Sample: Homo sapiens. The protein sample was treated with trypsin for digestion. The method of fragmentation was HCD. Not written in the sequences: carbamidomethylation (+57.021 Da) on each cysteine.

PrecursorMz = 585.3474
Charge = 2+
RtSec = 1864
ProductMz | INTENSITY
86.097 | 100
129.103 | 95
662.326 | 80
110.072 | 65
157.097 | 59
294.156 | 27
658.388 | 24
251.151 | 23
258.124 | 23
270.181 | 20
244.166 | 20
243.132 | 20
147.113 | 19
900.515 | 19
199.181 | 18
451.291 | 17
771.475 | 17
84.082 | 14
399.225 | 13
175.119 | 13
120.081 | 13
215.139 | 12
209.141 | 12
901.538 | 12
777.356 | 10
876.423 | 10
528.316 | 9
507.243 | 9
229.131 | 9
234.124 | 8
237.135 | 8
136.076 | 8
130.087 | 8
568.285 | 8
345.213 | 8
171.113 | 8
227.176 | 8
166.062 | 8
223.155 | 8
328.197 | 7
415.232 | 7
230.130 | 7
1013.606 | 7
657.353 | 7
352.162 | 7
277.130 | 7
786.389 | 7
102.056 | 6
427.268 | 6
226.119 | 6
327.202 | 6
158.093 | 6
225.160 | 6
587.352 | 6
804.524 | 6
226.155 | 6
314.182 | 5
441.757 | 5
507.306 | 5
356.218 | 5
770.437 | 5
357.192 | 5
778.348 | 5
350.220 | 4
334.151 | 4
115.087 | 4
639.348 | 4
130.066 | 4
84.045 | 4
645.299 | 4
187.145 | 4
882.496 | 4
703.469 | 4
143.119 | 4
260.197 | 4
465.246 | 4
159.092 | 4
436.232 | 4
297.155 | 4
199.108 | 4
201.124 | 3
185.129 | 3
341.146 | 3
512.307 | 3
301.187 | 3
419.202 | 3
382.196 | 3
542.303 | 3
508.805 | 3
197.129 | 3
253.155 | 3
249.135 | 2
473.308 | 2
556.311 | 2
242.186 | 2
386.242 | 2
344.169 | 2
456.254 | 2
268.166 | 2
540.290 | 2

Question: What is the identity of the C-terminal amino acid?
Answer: K, lysine.

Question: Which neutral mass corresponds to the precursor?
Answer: 1168.680 Da = 2 × (m/z − 1.00728).

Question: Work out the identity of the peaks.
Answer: 84.05 [immonium E-H2O], 84.08 [immonium K-NH3], 86.10 [immonium L/I], 102.06 [immonium E], 129.10 [a1], 130.09 [y1-NH3], 147.11 [y1], 157.10 [b1], 226.16 [y2-H2O], 242.19 [a2], 244.17 [y2], 270.18 [b2], 314.18 [ANK internal], 327.20 [y3-H2O], 345.21 [y3], 356.22 [IEI internal], 386.24 [y7++], 399.23 [b3], 415.23 [ANKT internal], 427.27 [IANK internal], 441.76 [y8-H2O++], 473.31 [y4], 507.31 [y9++], 512.31 [b4], 587.35 [y5], 658.39 [y6], 771.48 [y7], 882.50 [y8-H2O], 900.52 [y8], 1013.61 [y9]

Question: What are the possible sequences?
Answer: [Carbamyl]-IIEIANKTPK, probability 99%